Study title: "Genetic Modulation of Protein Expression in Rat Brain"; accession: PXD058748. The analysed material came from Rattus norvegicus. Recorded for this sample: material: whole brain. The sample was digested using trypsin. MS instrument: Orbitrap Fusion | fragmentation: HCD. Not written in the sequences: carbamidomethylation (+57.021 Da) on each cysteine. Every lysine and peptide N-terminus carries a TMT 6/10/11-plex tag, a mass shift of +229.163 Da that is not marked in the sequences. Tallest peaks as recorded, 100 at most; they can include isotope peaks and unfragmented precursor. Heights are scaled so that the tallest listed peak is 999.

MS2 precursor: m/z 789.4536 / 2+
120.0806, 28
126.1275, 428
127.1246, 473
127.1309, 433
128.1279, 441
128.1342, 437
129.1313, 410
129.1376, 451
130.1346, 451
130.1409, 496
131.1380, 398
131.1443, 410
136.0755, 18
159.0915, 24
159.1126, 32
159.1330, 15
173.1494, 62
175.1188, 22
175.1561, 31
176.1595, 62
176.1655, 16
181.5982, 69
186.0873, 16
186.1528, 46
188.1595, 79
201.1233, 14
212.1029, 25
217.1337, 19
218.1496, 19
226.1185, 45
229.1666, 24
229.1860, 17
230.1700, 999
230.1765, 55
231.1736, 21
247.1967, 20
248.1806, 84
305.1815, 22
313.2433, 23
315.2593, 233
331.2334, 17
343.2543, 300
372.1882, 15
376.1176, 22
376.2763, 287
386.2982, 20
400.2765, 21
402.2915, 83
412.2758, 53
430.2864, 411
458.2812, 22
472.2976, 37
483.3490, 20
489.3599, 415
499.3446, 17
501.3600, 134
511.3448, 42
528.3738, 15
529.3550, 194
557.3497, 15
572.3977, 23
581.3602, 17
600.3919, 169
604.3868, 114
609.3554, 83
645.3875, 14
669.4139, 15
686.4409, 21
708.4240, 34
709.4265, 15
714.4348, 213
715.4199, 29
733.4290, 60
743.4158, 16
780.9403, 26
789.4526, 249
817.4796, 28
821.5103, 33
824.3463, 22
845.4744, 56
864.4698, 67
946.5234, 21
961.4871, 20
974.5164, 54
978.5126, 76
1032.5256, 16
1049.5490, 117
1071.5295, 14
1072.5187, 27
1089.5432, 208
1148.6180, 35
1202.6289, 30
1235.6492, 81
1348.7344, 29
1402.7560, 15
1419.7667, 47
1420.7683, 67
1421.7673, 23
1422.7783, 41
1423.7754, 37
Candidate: LSVANMEDLK (confidence 99%)
Modifications: only the fixed ones
Elemental formula: C63[13C]8H122N14[15N]2O21S
Precursor mass error: +1.7 ppm
Bonds covered: 9 of 9
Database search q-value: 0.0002
Protein's organism: Rattus norvegicus
Fragment ions: 230.1700: cleaved tag | 130.1409: reporter | 127.1246: reporter | 130.1346: reporter | 129.1376: reporter | 128.1279: reporter | 128.1342: reporter | 127.1309: reporter | 126.1275: reporter | 489.3599: y2 | 430.2864: b2 | 129.1313: reporter | 131.1443: reporter | 131.1380: reporter | 343.2543: b1 | 376.2763: y1 | 789.4526: prec++ | 315.2593: a1 | 714.4348: b5 | 1089.5432: b8 | 529.3550: b3 | 600.3919: b4 | 501.3600: a3 | 1049.5490: y7 | 604.3868: y3 | 402.2915: a2 | 1235.6492: y9 | 978.5126: y6 | 864.4698: y5 | 733.4290: y4 | 845.4744: b6 | 974.5164: b7 | 412.2758: b2-H2O | 511.3448: b3-H2O | 1148.6180: y8 | 1202.6289: b9 | 715.4199: y4-H2O | 817.4796: a6 | 1072.5187: b8-NH3 | 780.9403: prec-NH3++ | 572.3977: a4 | 376.1176: int MED | 946.5234: a7 | 231.1736: cleaved tag 13C | 686.4409: a5 | 961.4871: y6-NH3 | 1032.5256: y7-NH3 | 186.0873: int AN | 372.1882: int SVAN | 1071.5295: b8-H2O